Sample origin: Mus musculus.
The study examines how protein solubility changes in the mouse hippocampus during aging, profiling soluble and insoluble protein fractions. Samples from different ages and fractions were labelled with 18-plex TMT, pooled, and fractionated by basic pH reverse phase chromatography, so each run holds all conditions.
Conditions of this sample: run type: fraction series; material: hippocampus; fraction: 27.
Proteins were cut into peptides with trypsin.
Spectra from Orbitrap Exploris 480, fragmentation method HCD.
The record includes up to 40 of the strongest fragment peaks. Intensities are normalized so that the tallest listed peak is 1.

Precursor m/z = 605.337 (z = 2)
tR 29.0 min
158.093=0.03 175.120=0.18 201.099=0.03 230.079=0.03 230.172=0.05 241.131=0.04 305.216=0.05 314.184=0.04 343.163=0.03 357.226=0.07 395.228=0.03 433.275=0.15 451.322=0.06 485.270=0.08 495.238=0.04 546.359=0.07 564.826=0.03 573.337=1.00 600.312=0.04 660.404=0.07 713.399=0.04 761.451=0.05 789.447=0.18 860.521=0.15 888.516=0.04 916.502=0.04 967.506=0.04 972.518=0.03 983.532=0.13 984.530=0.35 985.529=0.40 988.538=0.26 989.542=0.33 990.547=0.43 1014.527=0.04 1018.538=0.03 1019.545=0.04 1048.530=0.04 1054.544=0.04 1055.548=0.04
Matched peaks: 175.120 [y_1 +R]; 433.275 [b_1 +(tmtpro)-Q]; 546.359 [b_2 +I]; 660.404 [b_3 +N]; 789.447 [b_4 +E]; 888.516 [b_5 +V]; 158.093 [y_1-NH3]; 357.226 [y_3-CH4SO]; 600.312 [y_5-CH4SO]; 713.399 [y_6-CH4SO]; 761.451 [a_4]; 860.521 [a_5]; 573.337 [precursor-CH4SO++]; 305.216 [whole tag]
Possible peptides: {"(tmtpro)-QINEVM(ox)R": 0.99}
PTMs: a TMTpro tag on the N-terminus and oxidation on M6
Calculated monoisotopic mass: 1208.6508 Da
Matched intensity: 44%
Measured neutral mass: 1208.659 Da